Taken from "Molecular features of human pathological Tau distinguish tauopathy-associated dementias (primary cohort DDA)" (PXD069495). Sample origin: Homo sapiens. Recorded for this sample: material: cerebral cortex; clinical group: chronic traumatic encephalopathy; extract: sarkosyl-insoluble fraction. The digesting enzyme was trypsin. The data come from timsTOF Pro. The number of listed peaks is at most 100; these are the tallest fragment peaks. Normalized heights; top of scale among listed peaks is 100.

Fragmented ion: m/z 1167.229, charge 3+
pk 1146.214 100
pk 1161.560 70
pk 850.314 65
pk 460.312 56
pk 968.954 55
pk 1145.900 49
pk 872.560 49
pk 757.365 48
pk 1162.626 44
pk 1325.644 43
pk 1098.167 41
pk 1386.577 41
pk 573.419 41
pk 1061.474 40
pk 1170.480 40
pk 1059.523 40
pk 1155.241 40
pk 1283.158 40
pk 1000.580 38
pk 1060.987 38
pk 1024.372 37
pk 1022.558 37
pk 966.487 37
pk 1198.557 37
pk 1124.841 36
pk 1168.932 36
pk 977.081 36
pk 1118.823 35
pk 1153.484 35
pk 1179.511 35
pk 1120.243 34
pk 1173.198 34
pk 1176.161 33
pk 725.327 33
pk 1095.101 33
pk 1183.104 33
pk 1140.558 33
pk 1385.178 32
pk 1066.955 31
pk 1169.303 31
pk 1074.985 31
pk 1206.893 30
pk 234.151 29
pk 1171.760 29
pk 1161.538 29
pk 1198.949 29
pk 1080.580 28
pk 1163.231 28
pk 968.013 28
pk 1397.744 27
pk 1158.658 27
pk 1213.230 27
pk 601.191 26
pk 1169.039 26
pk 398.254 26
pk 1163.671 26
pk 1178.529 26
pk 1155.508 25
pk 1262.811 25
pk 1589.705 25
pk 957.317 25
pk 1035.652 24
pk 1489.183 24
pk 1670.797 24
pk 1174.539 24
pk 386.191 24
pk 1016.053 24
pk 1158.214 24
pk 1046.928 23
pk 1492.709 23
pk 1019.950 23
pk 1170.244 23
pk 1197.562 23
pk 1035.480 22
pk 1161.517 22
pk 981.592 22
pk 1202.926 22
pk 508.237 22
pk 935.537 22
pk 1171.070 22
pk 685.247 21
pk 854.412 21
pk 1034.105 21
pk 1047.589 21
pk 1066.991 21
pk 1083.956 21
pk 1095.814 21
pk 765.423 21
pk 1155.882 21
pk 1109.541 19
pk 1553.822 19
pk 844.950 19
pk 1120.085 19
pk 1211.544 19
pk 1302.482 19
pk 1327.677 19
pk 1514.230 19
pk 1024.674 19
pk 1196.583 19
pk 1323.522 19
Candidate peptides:
1. KESESC[+71.0371]DC[+71.0371]LQGFQLTHSLGGGTGSGM[+15.9949]GTLLISK (60%)
Measured neutral mass: 3498.665 Da
Assigned peaks: 460.312 (y4), 844.950 (y18(2+)), 850.314 (b7), 935.537 (y9), 1022.558 (y10), 1024.372 (b8), 1074.985 (b18(2+)), 1080.580 (y22-H2O(2+)), 1109.541 (y23-NH3(2+)), 1161.538 (p-NH3(3+)), 1162.626 (y12-H2O), 1325.644 (y26(2+))